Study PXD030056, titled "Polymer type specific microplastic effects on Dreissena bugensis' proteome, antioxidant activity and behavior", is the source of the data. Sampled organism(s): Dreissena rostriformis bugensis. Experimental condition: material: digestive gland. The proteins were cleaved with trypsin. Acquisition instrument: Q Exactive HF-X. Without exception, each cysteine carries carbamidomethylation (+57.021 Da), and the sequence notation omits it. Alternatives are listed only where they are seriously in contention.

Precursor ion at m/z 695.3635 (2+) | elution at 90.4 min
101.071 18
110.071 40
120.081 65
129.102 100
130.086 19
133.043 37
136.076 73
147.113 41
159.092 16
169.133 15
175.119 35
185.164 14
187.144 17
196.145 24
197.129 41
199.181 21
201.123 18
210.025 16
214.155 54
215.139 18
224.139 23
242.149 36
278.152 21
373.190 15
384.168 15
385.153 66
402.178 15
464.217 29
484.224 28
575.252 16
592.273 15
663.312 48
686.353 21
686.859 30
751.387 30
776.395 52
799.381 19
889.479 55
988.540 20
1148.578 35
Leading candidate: QLCVILAQGEMK (confidence 99%)
Modified residues: only the fixed ones | Chemical formula: C59H104N16O18S2 | Mass error: -2.3 ppm | Matched intensity: 64% | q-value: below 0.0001 | Order not shown by the fragments: Q1-L2, G9-E10
Assigned peaks:
101.071 18 <a1>
110.071 40 <none>
120.081 65 <none>
129.102 100 <y1-H2O>
130.086 19 <y1-NH3>
133.043 37 <immonium C(cam)>
136.076 73 <none>
147.113 41 <y1>
159.092 16 <none>
169.133 15 <none>
175.119 35 <none>
185.164 14 <none>
187.144 17 <none>
196.145 24 <none>
197.129 41 <none>
199.181 21 <none>
201.123 18 <none>
210.025 16 <none>
214.155 54 <a2>
215.139 18 <none>
224.139 23 <b2-H2O>
242.149 36 <b2>
278.152 21 <y2>
373.190 15 <internal LCV>
384.168 15 <b3-H2O>
385.153 66 <b3-NH3>
402.178 15 <b3>
464.217 29 <y4>
484.224 28 <b4-NH3>
575.252 16 <y5-NH3>
592.273 15 <y5>
663.312 48 <y6>
686.353 21 <p-H2O++>
686.859 30 <p-H2O++ iso1>
751.387 30 <none>
776.395 52 <y7>
799.381 19 <none>
889.479 55 <y8>
988.540 20 <y9>
1148.578 35 <y10>